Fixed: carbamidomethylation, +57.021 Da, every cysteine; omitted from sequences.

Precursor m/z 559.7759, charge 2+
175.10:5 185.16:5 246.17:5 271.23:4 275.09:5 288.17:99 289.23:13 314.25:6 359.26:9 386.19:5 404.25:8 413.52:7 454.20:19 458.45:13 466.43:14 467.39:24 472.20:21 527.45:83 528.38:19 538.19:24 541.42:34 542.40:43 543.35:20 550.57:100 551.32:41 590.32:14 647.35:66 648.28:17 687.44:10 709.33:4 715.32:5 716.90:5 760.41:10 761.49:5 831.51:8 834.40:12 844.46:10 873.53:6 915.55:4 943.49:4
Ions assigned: y1+ = 175.10; y2+ = 246.17; y4+ = 404.25; y6+ = 590.32; y7+ = 647.35; y8+ = 760.41; y9+ = 831.51; b3+ = 288.17; b4+ = 359.26; b5+ = 472.20; b8+ = 715.32; b10+ = 873.53; y4-H2O+ = 386.19; y10-NH3+ = 943.49; b5-H2O+ = 454.20; precursor-H2O++ = 550.57; y7+ 13C = 648.28; y8+ 13C = 761.49
Potential peptides:
1. ASEALGGEGTAR | 99%
PTMs: none
Formula: C44H75N15O19
Precursor error: +0.8 ppm
Explained intensity: 50%
Bond coverage: 7 of 11
Organism: Homo sapiens
Neutral mass: 1117.537 Da
Stretches of unproven order: A1-E3, G7-E8, G9-T10

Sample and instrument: The biological source of the sample is Homo sapiens. Proteins were subjected to digestion with trypsin. Fragment m/z values are accurate only to about 0.5.